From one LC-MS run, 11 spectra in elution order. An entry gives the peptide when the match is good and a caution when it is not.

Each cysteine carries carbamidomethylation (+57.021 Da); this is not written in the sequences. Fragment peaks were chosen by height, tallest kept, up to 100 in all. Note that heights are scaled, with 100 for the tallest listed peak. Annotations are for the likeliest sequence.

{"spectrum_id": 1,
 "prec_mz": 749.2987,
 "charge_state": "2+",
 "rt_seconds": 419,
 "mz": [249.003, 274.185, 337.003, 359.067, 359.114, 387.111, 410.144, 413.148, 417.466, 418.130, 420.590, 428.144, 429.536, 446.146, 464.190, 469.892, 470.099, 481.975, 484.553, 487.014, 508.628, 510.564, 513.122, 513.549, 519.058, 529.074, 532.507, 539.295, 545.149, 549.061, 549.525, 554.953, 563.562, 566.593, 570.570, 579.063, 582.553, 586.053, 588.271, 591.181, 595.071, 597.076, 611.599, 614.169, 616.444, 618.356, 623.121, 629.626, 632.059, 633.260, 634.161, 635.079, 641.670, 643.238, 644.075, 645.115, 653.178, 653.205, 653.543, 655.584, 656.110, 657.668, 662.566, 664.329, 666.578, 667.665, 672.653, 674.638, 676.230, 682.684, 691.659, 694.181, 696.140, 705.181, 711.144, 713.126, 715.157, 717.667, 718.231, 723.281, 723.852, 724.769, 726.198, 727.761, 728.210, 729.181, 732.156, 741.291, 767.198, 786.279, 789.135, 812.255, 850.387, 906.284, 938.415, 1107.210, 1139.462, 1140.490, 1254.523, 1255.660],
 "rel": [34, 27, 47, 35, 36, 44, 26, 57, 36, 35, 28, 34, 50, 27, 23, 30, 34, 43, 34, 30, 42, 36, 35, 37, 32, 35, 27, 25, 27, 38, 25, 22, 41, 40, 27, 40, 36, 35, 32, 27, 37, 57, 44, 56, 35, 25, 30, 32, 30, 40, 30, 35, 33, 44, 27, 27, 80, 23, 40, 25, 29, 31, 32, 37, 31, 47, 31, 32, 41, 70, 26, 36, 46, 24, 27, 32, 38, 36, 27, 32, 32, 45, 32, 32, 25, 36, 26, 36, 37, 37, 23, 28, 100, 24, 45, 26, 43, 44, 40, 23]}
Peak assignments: 274.185: y2+ | 359.114: b3+ | 428.144: b4-H2O+ | 446.146: b4+ | 664.329: y6+ | 850.387: y8+ | 1139.462: y11+ | 1254.523: y12+
Rank 1: DQDSDSDADTSSVR
Posterior probability: 0.90
Protein match: Protein starmaker (stm, A0A6P6RLG0); Location: 372-385

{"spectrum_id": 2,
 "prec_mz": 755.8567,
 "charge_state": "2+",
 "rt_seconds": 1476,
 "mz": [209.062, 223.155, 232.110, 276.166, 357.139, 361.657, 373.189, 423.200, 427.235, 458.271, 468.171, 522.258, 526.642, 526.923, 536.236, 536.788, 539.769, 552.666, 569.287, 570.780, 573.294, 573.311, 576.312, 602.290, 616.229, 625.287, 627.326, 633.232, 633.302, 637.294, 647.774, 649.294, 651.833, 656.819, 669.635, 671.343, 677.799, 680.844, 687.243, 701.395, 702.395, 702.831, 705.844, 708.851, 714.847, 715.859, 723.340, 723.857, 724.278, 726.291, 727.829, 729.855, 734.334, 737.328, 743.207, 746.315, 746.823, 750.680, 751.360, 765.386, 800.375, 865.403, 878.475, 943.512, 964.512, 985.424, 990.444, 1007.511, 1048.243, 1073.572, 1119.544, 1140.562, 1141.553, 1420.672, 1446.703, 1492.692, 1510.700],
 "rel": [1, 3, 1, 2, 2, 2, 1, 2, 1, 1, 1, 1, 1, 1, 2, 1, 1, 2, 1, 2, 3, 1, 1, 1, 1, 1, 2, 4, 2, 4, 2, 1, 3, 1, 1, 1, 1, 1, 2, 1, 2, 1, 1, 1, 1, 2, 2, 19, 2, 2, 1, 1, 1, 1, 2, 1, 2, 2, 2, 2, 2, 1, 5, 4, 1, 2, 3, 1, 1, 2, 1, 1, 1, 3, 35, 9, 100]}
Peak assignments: 276.166: y2+ | 357.139: b4-H2O+ | 458.271: y4-CH4SO+ | 573.294: y5-CH4SO+ | 633.232: b6+ | 633.302: y10++ | 637.294: y5+ | 723.857: parent-CH4SO++ | 746.315: b7+ | 765.386: y6+ | 878.475: y7+ | 943.512: y8-CH4SO+ | 1007.511: y8+ | 1510.700: parent+
Rank 1: SGTEEELKDM(+15.99)VTR
Posterior probability: 0.90
Protein match: Alpha-amylase (LOC113060560, A0A6P6LL90); Location: 125-137

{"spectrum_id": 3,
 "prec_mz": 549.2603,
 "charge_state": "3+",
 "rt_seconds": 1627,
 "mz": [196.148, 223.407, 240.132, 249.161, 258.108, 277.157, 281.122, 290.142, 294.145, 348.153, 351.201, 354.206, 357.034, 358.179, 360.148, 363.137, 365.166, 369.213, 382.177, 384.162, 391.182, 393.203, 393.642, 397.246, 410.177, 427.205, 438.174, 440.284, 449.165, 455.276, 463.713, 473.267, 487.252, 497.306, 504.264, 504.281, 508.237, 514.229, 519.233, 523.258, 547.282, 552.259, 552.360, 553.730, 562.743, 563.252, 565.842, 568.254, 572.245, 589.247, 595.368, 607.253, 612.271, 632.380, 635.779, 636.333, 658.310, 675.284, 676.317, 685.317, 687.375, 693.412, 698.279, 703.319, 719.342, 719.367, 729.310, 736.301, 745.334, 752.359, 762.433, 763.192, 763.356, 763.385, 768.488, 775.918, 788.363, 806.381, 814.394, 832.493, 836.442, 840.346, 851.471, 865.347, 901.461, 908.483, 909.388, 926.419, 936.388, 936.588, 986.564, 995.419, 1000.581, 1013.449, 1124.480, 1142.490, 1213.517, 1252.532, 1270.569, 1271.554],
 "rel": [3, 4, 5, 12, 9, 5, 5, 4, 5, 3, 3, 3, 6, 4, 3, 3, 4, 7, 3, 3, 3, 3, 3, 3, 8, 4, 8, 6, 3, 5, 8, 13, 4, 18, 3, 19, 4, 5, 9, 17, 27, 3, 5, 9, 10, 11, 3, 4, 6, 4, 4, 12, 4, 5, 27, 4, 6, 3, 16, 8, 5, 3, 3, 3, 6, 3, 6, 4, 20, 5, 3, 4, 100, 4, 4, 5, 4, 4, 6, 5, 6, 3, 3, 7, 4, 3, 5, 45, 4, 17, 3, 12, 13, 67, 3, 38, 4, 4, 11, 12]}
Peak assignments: 249.161: a2+ | 258.108: int(GAE) | 277.157: b2+ | 290.142: y2+ | 382.177: y6++ | 463.713: y7++ | 504.281: b5+ | 508.237: int(YSEK) | 547.282: y4+ | 562.743: y9-H2O++ | 635.779: y11++ | 658.310: y5-H2O+ | 676.317: y5+ | 685.317: y12++ | 745.334: y6-H2O+ | 763.356: y6+ | 909.388: y7-NH3+ | 926.419: y7+ | 1013.449: y8+ | 1124.480: y9-H2O+ | 1142.490: y9+ | 1213.517: y10+ | 1252.532: y11-H2O+ | 1270.569: y11+
Rank 1: YLVGAESYSEKEDR
Posterior probability: 0.99

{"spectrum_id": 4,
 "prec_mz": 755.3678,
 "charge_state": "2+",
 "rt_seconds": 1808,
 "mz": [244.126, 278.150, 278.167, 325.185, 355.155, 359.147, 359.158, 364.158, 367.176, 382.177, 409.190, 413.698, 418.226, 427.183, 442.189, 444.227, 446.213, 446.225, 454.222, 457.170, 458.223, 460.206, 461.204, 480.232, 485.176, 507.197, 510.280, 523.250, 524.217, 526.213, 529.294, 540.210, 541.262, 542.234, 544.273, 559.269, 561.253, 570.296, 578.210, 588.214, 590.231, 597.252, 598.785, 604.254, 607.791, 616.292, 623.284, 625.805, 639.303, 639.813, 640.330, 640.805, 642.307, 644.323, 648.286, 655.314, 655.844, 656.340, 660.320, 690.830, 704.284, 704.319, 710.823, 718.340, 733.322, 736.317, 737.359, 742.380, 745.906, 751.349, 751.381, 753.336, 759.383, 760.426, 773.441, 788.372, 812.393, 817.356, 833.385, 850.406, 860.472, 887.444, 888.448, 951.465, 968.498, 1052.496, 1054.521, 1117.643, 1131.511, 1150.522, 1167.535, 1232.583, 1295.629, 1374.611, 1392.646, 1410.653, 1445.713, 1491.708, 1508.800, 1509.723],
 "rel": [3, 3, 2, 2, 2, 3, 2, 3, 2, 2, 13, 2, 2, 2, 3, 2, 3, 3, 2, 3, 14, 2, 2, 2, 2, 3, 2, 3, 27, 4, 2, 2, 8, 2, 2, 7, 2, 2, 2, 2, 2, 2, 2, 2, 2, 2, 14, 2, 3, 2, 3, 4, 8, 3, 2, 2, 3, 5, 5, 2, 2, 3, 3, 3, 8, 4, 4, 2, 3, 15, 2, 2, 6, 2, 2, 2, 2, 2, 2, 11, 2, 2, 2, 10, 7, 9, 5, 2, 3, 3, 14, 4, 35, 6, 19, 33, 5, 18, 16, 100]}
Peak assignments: 244.126: int(DK) | 278.150: y2+ | 325.185: b3-H2O+ | 367.176: y6-H2O++ | 409.190: y3+ | 444.227: b8++ | 446.225: int(KDTT) | 458.223: b4+ | 507.197: y4-NH3+ | 524.217: y4+ | 541.262: b5-H2O+ | 559.269: b5+ | 607.791: b11-H2O++ | 623.284: y5+ | 639.303: y11-H2O++ | 639.813: y11-NH3++ | 642.307: b6-H2O+ | 660.320: b6+ | 751.349: y6+ | 759.383: b7+ | 833.385: y7-NH3+ | 850.406: y7+ | 887.444: b8+ | 888.448: b8+ 13C | 951.465: y8+ | 968.498: b9-H2O+ | 1052.496: y9+ | 1150.522: y10-NH3+ | 1167.535: y10+ | 1232.583: b11+ | 1295.629: y11+ | 1392.646: y12-H2O+ | 1410.653: y12+ | 1509.723: parent+
Rank 1: VDKDTTVQVDMMK
Posterior probability: 0.99

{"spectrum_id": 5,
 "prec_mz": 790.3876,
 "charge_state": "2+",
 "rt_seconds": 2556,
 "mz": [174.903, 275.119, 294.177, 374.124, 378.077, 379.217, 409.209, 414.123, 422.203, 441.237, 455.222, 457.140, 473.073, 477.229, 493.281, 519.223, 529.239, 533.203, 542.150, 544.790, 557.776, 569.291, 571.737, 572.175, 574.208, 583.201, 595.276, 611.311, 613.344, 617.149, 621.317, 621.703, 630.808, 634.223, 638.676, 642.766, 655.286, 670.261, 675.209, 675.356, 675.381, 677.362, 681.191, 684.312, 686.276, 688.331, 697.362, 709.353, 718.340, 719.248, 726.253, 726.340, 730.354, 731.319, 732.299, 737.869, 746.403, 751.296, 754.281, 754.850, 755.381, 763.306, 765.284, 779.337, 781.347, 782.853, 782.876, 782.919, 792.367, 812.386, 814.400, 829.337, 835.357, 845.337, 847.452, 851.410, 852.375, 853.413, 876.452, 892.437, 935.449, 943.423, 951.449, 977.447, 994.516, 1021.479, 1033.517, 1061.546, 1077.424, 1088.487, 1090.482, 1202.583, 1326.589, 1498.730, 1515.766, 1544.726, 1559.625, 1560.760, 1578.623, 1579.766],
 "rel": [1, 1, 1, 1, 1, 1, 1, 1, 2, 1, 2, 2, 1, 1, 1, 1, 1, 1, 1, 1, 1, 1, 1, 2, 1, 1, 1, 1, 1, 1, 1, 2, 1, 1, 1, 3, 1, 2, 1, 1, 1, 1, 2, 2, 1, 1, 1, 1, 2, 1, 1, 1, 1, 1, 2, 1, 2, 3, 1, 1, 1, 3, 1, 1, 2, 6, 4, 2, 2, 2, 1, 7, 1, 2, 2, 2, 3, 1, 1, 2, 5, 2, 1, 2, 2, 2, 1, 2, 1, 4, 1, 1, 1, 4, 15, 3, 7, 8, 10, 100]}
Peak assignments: 455.222: b4-CH4SO+ | 519.223: b4+ | 621.317: y5+ | 726.340: y12++ | 812.386: b7-H2O+ | 851.410: y7+ | 1061.546: y9+ | 1088.487: b9+ | 1579.766: parent+
Rank 1: KQM(+15.99)DPLTEELMTK
Posterior probability: 0.90

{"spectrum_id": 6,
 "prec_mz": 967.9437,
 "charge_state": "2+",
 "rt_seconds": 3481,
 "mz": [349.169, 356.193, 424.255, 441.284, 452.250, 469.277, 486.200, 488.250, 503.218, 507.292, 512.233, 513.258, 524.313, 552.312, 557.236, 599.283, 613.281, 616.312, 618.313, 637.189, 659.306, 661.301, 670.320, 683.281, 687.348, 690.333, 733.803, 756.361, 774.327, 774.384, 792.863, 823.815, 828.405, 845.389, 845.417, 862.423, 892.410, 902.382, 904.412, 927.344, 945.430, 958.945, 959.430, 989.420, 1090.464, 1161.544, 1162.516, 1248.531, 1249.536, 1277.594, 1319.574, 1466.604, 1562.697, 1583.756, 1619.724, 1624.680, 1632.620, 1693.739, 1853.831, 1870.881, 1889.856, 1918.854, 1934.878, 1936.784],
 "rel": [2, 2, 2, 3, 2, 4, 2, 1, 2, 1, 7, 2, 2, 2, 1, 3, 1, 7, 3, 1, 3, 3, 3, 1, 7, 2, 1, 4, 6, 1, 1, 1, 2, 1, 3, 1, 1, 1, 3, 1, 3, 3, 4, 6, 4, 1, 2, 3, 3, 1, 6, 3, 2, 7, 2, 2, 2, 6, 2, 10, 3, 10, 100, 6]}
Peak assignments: 349.169: y3+ | 356.193: b4+ | 441.284: a5+ | 452.250: b5-NH3+ | 469.277: b5+ | 488.250: int(LNLM(+15.99)) | 512.233: y4+ | 552.312: b6-CH4SO+ | 599.283: b6-NH3+ | 616.312: b6+ | 659.306: y5+ | 670.320: b7-NH3+ | 687.348: b7+ | 733.803: y13++ | 756.361: b8-H2O+ | 774.327: y6+ | 774.384: b8+ | 845.417: b9+ | 902.382: y7+ | 958.945: parent-H2O++ | 959.430: parent-NH3++ | 989.420: y8+ | 1090.464: y9+ | 1161.544: b12+ | 1248.531: y11+ | 1249.536: y11+ 13C | 1319.574: y12+ | 1466.604: y13+ | 1693.739: y15+ | 1934.878: parent+
Rank 1: AGLNLM(+15.99)ASATSQDFYDSK
Posterior probability: 0.99

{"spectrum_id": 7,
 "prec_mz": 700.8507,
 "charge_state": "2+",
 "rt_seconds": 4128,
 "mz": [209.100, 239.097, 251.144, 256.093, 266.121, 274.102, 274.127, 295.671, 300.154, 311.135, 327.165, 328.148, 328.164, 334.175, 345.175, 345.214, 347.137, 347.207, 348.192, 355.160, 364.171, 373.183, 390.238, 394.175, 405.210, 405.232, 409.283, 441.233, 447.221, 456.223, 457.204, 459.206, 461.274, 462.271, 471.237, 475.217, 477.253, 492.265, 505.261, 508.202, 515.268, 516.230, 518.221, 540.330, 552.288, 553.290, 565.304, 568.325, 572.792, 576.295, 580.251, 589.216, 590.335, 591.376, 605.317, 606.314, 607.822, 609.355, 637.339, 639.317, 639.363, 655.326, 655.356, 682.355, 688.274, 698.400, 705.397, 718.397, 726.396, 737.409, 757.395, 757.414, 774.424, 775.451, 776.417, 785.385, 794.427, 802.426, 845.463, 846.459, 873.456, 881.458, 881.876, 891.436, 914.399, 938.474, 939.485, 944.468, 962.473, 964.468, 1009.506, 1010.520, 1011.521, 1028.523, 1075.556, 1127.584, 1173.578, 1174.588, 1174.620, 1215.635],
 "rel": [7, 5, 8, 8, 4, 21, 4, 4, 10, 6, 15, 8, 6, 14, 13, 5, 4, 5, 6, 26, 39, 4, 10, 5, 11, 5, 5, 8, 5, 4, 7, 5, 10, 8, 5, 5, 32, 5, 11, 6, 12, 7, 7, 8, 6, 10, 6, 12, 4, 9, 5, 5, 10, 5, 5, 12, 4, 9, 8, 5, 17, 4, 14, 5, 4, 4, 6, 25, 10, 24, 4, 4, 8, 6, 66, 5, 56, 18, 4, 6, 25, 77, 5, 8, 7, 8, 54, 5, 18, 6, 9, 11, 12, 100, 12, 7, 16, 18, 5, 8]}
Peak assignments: 209.100: y2-H2O+ | 256.093: b3-H2O+ | 274.102: b3+ | 334.175: int(SVF) | 355.160: b4-H2O+ | 364.171: y3+ | 405.210: int(SGFL) | 441.233: y8++ | 477.253: y4+ | 590.335: y5+ | 607.822: y11++ | 737.409: y6+ | 794.427: y7+ | 881.458: y8+ | 1010.520: y9-H2O+ | 1011.521: y9-H2O+ 13C | 1028.523: y9+ | 1127.584: y10+ | 1174.588: b11+
Rank 1: ADSVFSGFLIHAH
Posterior probability: 0.99
Further peaks fit a co-eluting peptide: LIYAYGLTDEIK [z=2] - 390.238: b3+ | 461.274: b4+ | 718.397: y6+ | 938.474: y8+

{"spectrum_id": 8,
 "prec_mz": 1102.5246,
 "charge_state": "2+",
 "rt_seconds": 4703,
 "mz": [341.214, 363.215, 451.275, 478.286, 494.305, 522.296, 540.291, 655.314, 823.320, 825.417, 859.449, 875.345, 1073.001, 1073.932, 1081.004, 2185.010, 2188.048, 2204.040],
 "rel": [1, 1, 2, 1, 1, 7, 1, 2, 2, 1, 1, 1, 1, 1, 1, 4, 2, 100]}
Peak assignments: 494.305: a5+ | 522.296: b5+ | 540.291: y4+ | 655.314: y5+ | 2204.040: parent+
Rank 1: ILGHTPDLDEETIDDAFFR
Posterior probability: 0.60
Next best: none of these (confidence 0.40)

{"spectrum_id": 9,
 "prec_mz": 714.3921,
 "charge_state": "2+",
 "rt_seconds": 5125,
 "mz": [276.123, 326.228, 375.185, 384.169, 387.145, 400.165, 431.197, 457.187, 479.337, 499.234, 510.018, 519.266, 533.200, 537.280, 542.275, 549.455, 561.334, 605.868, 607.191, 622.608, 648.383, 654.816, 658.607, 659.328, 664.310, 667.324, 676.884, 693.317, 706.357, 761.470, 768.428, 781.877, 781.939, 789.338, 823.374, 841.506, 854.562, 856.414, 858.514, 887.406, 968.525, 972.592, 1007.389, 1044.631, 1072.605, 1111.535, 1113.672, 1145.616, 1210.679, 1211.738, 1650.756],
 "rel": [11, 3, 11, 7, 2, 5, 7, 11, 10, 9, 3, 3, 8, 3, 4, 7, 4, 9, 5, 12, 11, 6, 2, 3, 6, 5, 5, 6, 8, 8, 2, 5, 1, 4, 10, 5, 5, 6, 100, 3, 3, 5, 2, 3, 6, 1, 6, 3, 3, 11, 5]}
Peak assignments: 400.165: int(CPAA) | 457.187: b5+ | 605.868: y11++ | 648.383: y5+ | 667.324: b7+ | 761.470: y6+ | 858.514: y7+ | 1113.672: y10+
Rank 1: GCPAALPLVNIFR
Posterior probability: 0.99
Protein match: Transforming growth factor-beta-induced protein ig-h3 (LOC113114251, A0A6P6QU09); Location: 90-102

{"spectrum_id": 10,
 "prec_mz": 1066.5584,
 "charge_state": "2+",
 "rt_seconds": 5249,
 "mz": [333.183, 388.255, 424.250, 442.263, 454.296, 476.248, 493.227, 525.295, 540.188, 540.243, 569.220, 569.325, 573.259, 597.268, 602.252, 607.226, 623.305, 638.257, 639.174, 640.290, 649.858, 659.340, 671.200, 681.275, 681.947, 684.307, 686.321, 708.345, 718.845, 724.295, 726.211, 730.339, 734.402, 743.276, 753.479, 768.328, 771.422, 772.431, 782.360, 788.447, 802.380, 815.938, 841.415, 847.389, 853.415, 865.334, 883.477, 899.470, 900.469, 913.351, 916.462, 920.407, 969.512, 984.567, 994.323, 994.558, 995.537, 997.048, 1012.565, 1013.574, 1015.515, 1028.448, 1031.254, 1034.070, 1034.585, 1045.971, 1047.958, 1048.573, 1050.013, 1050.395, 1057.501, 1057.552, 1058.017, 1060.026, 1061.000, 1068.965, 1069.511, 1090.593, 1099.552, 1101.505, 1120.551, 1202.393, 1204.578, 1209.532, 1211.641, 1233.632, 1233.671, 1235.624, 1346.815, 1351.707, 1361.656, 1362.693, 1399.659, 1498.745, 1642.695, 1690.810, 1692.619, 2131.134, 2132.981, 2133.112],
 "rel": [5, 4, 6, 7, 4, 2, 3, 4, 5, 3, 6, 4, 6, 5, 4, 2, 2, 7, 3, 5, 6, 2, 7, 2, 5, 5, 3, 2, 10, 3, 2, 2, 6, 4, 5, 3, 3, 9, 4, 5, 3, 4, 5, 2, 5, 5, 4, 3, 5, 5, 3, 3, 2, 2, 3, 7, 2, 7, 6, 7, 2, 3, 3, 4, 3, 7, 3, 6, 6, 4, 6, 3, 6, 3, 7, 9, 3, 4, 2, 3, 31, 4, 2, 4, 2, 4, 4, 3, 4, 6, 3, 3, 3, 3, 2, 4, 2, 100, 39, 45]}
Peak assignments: 388.255: y4+ | 424.250: b4-H2O+ | 442.263: b4+ | 771.422: b7+ | 984.567: a9+ | 994.558: b9-H2O+ | 995.537: b9-NH3+ | 1012.565: b9+ | 1013.574: b9+ 13C | 1057.552: parent-H2O++ | 1120.551: y10+ | 1233.632: y11+
Rank 1: NILTTDLQIPDYDLEAGIK
Posterior probability: 0.90

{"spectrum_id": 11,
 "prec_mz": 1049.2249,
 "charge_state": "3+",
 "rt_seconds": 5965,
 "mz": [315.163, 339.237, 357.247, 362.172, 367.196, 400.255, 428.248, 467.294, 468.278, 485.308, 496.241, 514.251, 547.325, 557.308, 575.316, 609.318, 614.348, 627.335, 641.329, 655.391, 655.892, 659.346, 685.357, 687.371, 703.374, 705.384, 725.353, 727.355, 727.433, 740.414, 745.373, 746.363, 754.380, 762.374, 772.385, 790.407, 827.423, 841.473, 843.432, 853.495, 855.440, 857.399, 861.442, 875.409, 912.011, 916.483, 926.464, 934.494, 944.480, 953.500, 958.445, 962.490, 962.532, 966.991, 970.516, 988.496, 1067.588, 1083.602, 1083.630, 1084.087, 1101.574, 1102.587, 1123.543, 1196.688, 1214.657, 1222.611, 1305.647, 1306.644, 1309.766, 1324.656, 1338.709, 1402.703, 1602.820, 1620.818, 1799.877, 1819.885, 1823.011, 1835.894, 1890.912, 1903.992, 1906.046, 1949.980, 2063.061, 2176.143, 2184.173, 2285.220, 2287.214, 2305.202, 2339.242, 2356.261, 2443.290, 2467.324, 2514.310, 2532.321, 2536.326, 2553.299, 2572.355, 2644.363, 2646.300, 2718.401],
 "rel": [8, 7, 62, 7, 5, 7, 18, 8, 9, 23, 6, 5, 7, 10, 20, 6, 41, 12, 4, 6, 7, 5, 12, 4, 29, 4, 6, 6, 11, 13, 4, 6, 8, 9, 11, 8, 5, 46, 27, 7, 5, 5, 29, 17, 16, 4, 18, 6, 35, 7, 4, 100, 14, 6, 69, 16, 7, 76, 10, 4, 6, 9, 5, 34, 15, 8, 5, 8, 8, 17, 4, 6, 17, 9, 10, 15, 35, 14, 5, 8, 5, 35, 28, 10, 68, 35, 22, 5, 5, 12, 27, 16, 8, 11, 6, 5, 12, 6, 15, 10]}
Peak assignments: 315.163: b3+ | 339.237: y3-H2O+ | 357.247: y3+ | 362.172: int(TPY) | 400.255: a4+ | 428.248: b4+ | 467.294: y4-H2O+ | 468.278: y4-NH3+ | 485.308: y4+ | 514.251: int(PSLSE) | 547.325: a5+ | 557.308: b5-H2O+ | 575.316: b5+ | 614.348: y5+ | 627.335: int(PSLSEL) | 655.391: y11++ | 655.892: y11++ 13C | 703.374: b6+ | 727.433: y6+ | 790.407: b7+ | 841.473: y7+ | 843.432: b8-H2O+ | 861.442: b8+ | 912.011: y16++ | 934.494: a9+ | 944.480: b9-H2O+ | 962.490: b9+ | 962.532: y17++ | 970.516: y8+ | 1083.602: y9+ | 1196.688: y10+ | 1222.611: b11+ | 1305.647: b12-H2O+ | 1306.644: b12-H2O+ 13C | 1309.766: y11+ | 1402.703: b13-H2O+ | 1602.820: b15-H2O+ | 1620.818: b15+ | 1823.011: y16+ | 1906.046: y17-H2O+ | 1949.980: b18+ | 2063.061: b19+ | 2176.143: b20+ | 2184.173: y19+ | 2285.220: y20+ | 2305.202: b21+ | 2339.242: y21-NH3+ | 2356.261: y21+ | 2443.290: y22+ | 2514.310: b23-H2O+ | 2532.321: b23+ | 2718.401: y24+
Rank 1: TVNLFQSATPYTPSLSELIIENIEQPLK
Posterior probability: 0.99

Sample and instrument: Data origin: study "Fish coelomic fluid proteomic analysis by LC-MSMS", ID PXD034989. Protease: trypsin. What were the spectra measured on? timsTOF Pro.